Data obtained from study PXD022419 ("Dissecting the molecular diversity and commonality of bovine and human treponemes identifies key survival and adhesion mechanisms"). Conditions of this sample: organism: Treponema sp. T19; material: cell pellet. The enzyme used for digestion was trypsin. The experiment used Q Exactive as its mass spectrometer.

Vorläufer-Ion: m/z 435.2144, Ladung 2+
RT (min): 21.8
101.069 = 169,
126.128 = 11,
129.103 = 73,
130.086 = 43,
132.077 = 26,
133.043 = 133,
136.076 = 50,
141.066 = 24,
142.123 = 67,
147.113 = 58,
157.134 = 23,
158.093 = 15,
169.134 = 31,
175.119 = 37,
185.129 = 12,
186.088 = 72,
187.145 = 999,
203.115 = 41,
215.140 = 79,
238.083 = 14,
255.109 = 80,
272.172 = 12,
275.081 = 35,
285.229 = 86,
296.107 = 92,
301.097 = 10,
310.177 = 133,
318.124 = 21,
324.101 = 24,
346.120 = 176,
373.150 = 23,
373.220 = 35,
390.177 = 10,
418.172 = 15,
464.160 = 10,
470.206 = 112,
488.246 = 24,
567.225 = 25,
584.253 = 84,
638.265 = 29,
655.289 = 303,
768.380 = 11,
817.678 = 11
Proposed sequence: TLANC(+57.02)YK (0.99)
Mods: carbamidomethylation on C5; Precursor error: +3.4 ppm; Explained intensity: 77%; Bond coverage: 6 of 6; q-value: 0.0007; Protein match: Transcription elongation factor GreA (greA, A0AA87NKW6); Observed mass: 868.414 Da
Fragment ions: 129.10 y1-18 | 130.09 y1-17 | 133.04 imm. C(cam) | 136.08 imm. Y | 147.11 y1 | 157.13 int. LA-28 | 158.09 int. AN-28 | 185.13 int. LA | 186.09 int. AN | 187.15 a2 | 215.14 b2 | 275.08 int. NC(+57.02) | 296.11 int. C(+57.02)Y-28 | 310.18 y2 | 324.10 int. C(+57.02)Y | 346.12 int. ANC(+57.02) | 470.21 y3 | 567.23 y4-17 | 584.25 y4 | 638.27 y5-17 | 655.29 y5 | 768.38 y6